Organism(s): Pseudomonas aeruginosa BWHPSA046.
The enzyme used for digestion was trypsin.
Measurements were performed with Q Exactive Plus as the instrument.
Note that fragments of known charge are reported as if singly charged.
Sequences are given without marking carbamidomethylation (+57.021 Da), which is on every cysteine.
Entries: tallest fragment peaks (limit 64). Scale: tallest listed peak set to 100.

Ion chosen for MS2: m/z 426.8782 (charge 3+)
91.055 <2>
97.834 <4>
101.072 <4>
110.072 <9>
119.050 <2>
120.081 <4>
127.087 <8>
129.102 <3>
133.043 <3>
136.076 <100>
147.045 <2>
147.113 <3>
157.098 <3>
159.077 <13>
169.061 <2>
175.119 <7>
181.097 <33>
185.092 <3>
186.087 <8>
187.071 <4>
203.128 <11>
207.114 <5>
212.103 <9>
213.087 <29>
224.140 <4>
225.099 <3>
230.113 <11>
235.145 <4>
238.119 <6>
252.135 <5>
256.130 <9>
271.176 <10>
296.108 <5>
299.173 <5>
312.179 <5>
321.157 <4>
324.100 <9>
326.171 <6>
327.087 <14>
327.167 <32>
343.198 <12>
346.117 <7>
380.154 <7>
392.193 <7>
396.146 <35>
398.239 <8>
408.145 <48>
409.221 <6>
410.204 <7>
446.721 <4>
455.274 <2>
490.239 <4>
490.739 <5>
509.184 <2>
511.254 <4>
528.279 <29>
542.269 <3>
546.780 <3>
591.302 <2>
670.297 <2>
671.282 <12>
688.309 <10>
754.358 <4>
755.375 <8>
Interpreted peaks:
110.07: imm H
159.08: a2
169.06: b2-H2O
175.12: y1
187.07: b2
312.18: y2
446.72: y7^2
490.24: y8^2
490.74: y8^2 isotope
542.27: y4
546.78: y9^2
755.38: y6
Candidates, best first:
1) DALSHNVTEHR: good, 90%
Modifications: none; Molecular formula: C52H83N19O19; Calculated mass: 1277.6113 Da; Precursor error: +1.2 ppm; Bond coverage: 7 of 10; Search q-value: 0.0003